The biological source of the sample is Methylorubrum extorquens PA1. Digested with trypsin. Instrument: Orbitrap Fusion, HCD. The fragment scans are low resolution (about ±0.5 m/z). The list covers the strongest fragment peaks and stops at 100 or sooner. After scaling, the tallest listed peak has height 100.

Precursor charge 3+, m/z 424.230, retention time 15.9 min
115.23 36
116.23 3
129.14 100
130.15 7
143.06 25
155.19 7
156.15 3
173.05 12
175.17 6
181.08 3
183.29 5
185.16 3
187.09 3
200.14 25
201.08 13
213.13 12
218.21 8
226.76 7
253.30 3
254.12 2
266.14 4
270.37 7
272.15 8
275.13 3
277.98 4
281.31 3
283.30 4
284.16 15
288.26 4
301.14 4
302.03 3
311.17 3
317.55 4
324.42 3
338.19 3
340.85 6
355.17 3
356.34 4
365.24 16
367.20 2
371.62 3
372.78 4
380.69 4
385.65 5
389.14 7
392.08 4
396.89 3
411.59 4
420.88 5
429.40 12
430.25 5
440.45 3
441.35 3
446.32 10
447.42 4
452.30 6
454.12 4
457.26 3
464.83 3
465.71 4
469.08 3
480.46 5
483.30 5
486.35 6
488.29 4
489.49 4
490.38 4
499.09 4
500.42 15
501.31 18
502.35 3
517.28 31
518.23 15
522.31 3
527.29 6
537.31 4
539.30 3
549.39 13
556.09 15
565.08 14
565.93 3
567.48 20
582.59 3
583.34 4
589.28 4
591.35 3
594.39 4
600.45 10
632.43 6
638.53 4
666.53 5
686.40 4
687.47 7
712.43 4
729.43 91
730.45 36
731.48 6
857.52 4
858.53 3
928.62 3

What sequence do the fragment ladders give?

The precursor ion (m/z 424.230, charge 3+) has a neutral mass of 1269.668 Da.

Reading from the C-terminal end, the y series starts at water plus a proton (19.018):
y1 175.17: +156.15 = R
y2 288.26: +113.09 = L/I
y4 446.32: +158.06 = a gap (could be A + S, or G + T, in either order)
y5 517.28: +70.96 = A
y6 632.43: +115.15 = D
y7 729.43: +97.00 = P
y8 857.52: +128.09 = K/Q
y9 928.62: +71.10 = A
Intact peptide (MH+) less the final y ion: 342.06 = a gap (could be R + W, in either order)

b ladder from the N-terminus, baseline proton = 1.007:
b2 143.06: +142.05 = possibly A + A
b3 272.15: +129.09 = E

Across the two ladders, b 272.15 to the complement of y 928.62: 70.91 = A

Together the steps give [142.05]EAA(K/Q)PDA[158.06]LR, with each open stretch written as its mass. Each L may be isoleucine.

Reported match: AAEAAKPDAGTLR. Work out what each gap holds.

142.05 Da is AA, whose residues add up to 142.074.
158.06 Da is GT, whose residues add up to 158.069.
Calculated mass 1269.668 Da; observed 1269.668 Da.

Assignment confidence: 99%
Annotation:
y1: 175.17
y2: 288.26
y4: 446.32
y5: 517.28
y6: 632.43
y7: 729.43
y7^2: 365.24
y8: 857.52
y8^2: 429.40
y9: 928.62
y9^2: 464.83
y10^2: 500.42
y11^2: 565.08
y12^2: 600.45
b2: 143.06
b3: 272.15
a2: 115.23
y7 iso1: 730.45